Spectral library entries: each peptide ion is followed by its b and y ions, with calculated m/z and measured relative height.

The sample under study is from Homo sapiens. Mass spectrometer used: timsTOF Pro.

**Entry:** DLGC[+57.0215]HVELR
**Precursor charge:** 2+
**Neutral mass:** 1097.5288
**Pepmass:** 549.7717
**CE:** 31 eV
1) [229.118, 0.348] "b_2"
2) [288.203, 0.534] "y_2"
3) [417.246, 0.528] "y_3"
4) [446.170, 0.309] "b_4"
5) [516.314, 1.000] "y_4"
6) [583.229, 0.067] "b_5"
7) [653.373, 0.601] "y_5"
8) [682.298, 0.236] "b_6"
9) [811.340, 0.141] "b_7"
10) [813.404, 0.680] "y_6"
11) [870.425, 0.792] "y_7"
12) [924.424, 0.056] "b_8"

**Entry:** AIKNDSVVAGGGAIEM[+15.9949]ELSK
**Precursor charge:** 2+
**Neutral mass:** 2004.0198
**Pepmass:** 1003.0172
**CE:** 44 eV
1) [427.266, 0.511] "b_4"
2) [542.293, 1.000] "b_5"
3) [623.307, 0.636] "y_5"
4) [629.325, 0.614] "b_6"
5) [728.394, 0.273] "b_7"
6) [752.349, 0.761] "y_6"
7) [827.462, 0.659] "b_8"
8) [865.434, 0.409] "y_7"
9) [898.499, 0.818] "b_9"
10) [936.471, 0.136] "y_8"
11) [955.521, 0.114] "b_10"
12) [1069.564, 0.989] "b_12"
13) [1107.535, 0.716] "y_11"
14) [1178.572, 0.330] "y_12"
15) [1253.685, 0.409] "b_14"
16) [1277.641, 0.602] "y_13"
17) [1463.741, 0.534] "y_15"

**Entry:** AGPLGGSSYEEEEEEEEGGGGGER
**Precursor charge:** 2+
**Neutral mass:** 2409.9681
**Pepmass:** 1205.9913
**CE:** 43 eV
1) [226.119, 0.750] "b_3"
2) [339.203, 0.587] "b_4"
3) [396.224, 0.625] "b_5"
4) [453.246, 0.375] "b_6"
5) [475.226, 0.663] "y_5"
6) [532.247, 0.325] "y_6"
7) [540.278, 0.288] "b_7"
8) [589.269, 1.000] "y_7"
9) [627.310, 0.525] "b_8"
10) [718.311, 0.913] "y_8"
11) [847.354, 0.900] "y_9"
12) [919.416, 0.612] "b_10"
13) [1048.458, 0.137] "b_11"
14) [1234.482, 0.125] "y_12"
15) [1363.524, 0.587] "y_13"
16) [1492.567, 0.312] "y_14"
17) [1621.610, 0.500] "y_15"

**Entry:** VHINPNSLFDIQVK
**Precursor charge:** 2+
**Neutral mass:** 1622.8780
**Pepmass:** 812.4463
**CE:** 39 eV
1) [237.135, 0.702] "b_2"
2) [246.181, 0.239] "y_2"
3) [350.219, 1.000] "b_3"
4) [374.240, 0.099] "y_3"
5) [464.262, 0.900] "b_4"
6) [487.324, 0.383] "y_4"
7) [561.314, 0.119] "b_5"
8) [602.351, 0.453] "y_5"
9) [675.357, 0.149] "b_6"
10) [749.419, 0.134] "y_6"
11) [762.389, 0.194] "b_7"
12) [862.503, 0.254] "y_7"
13) [875.473, 0.199] "b_8"
14) [949.535, 0.224] "y_8"
15) [1022.542, 0.234] "b_9"
16) [1063.578, 0.293] "y_9"
17) [1137.569, 0.458] "b_10"
18) [1160.631, 0.219] "y_10"
19) [1250.653, 0.259] "b_11"
20) [1274.674, 0.104] "y_11"
21) [1378.711, 0.075] "b_12"
22) [1387.758, 0.299] "y_12"

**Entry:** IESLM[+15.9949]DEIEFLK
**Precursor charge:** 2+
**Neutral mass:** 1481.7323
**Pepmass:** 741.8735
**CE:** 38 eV
1) [330.166, 0.159] "b_3"
2) [590.285, 0.594] "b_5"
3) [649.392, 0.623] "y_5"
4) [778.435, 1.000] "y_6"
5) [893.461, 0.725] "y_7"
6) [1040.497, 0.638] "y_8"
7) [1240.613, 0.391] "y_10"

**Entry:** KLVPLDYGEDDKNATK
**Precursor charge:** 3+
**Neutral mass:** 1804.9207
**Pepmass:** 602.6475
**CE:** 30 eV
1) [319.198, 0.225] "y_3"
2) [338.685, 0.300] "y_6++"
3) [341.255, 0.575] "b_3"
4) [433.241, 0.055] "y_4"
5) [438.307, 0.235] "b_4"
6) [489.230, 0.380] "y_9++"
7) [551.392, 0.230] "b_5"
8) [561.336, 0.400] "y_5"
9) [570.762, 0.395] "y_10++"
10) [628.276, 0.185] "y_11++"
11) [666.419, 0.550] "b_6"
12) [676.362, 0.400] "y_6"
13) [684.818, 0.225] "y_12++"
14) [733.344, 1.000] "y_13++"
15) [779.891, 0.220] "b_14++"
16) [782.878, 0.365] "y_14++"
17) [791.389, 0.215] "y_7"
18) [829.482, 0.050] "b_7"
19) [886.503, 0.130] "b_8"
20) [920.432, 0.260] "y_8"
21) [977.453, 0.195] "y_9"
22) [1140.517, 0.140] "y_10"
23) [1255.544, 0.355] "y_11"
24) [1368.628, 0.220] "y_12"
25) [1465.681, 0.105] "y_13"